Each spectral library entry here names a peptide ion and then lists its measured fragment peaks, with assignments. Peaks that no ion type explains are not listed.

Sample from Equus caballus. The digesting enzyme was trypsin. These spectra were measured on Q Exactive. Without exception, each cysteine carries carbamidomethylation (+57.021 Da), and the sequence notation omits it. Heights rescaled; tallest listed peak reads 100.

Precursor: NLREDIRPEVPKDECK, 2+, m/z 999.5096
129.10/13 (y1-18), 200.14/11 (a2), 226.16/9 (internal PK),
307.14/16 (y2), 384.24/8 (b3), 418.18/8 (y3-18),
436.19/5 (y3), 551.21/5 (y4), 562.30/8 (b9^2+),
611.28/8 (b5-17), 628.31/100 (b5), 773.41/14 (b13-17^2+),
776.36/24 (y6), 781.92/52 (b13^2+), 782.42/70 (b13^2+ isotope),
880.47/8 (b7-17), 990.50/12 (prec-18^2+), 991.00/44 (prec-17^2+),
1101.53/10 (y9), 1106.56/12 (b9-17), 1205.63/12 (b10-17),
1370.71/34 (y11)
Assignment confidence: 0.99

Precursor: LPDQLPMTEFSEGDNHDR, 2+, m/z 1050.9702
101.07/12 (Q immonium), 110.07/5 (H immonium), 175.12/22 (y1),
183.15/10 (a2), 185.09/5 (internal PD-28), 201.11/5 (internal PM-28),
211.14/9 (b2), 213.09/27 (internal PD), 214.16/6 (internal QL-28),
229.10/6 (internal PM), 242.15/5 (internal QL), 244.09/13 (internal DQ),
326.17/16 (b3), 341.15/87 (internal PDQ), 357.18/6 (internal DQL),
426.24/21 (a4), 427.21/4 (y3), 437.20/6 (b4-17),
454.23/62 (b4), 524.22/6 (y4-17), 539.32/35 (a5),
541.25/37 (y4), 567.31/12 (b5), 713.30/16 (y6),
767.81/6 (y13^2+), 929.37/10 (y8), 1076.44/15 (y9),
1205.48/6 (y10), 1306.53/10 (y11), 1437.58/9 (y12),
1516.61/8 (y13-18), 1517.60/13 (y13-17), 1534.62/100 (y13),
1647.71/8 (y14), 1890.79/4 (y16)
Assignment confidence: 0.99

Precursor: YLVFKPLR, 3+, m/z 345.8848
112.09/2 (R-17 immonium), 120.08/23 (F immonium), 136.08/100 (Y immonium),
157.11/1 (y1-18), 158.09/5 (y1-17), 175.12/27 (y1),
183.15/6 (internal PL-28), 185.17/13 (internal LV-28), 193.13/2 (y3^2+),
211.14/6 (internal PL), 213.16/4 (internal LV), 248.67/2 (y4-17^2+),
249.16/16 (a2), 257.18/2 (y4^2+), 259.15/1 (b2-18),
271.18/2 (y2-17), 276.17/6 (internal FK), 277.16/5 (b2),
288.20/3 (y2), 330.71/2 (y5^2+), 367.25/2 (y3-18),
368.23/6 (y3-17), 380.25/2 (y6^2+), 385.26/43 (y3),
496.33/1 (y4-17), 513.35/15 (y4), 660.42/18 (y5),
759.49/2 (y6)
Assignment confidence: 0.99